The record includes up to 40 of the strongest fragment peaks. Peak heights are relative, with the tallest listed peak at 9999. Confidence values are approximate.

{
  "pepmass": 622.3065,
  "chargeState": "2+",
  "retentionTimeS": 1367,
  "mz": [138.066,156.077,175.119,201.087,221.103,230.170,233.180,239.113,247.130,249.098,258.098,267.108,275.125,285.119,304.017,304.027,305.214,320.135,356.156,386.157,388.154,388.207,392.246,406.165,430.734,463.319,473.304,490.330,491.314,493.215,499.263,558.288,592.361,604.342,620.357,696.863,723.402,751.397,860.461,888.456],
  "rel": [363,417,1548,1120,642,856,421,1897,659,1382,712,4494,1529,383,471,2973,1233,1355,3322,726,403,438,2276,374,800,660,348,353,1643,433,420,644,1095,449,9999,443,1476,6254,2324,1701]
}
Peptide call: [TMTpro]-SVEMHHEA
Confidence: 98%
Lower-ranked matches: none close
Molecular formula: C46[13C]7H83N13[15N]2O17S | Mass error: -0.3 ppm | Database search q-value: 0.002 | Stretches of unproven order: H6-A8
Labelled peaks: b3 = 620.357; b4 = 751.397; internal HE = 267.108; y3 = 356.156; a5 = 860.461; b1 = 392.246; internal HE-CO = 239.113; b5 = 888.456; b2 = 491.314; internal HH = 275.125; a4 = 723.402; internal HE-H2O = 249.098; intact tag = 305.214; y2-H2O = 201.087; a3 = 592.361; a2 = 463.319; internal HH-CO = 247.130; y4 = 493.215; internal MHH = 406.165; b2-H2O = 473.304

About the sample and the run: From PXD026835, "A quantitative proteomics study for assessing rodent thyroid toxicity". Sample source (organism): Rattus norvegicus. Recorded for this sample: strain: Wistar (RjHan:WI), male; material: liver; fraction: 2. The proteins were cleaved with trypsin. Fragmentation was carried out by HCD, with Q Exactive HF as the instrument.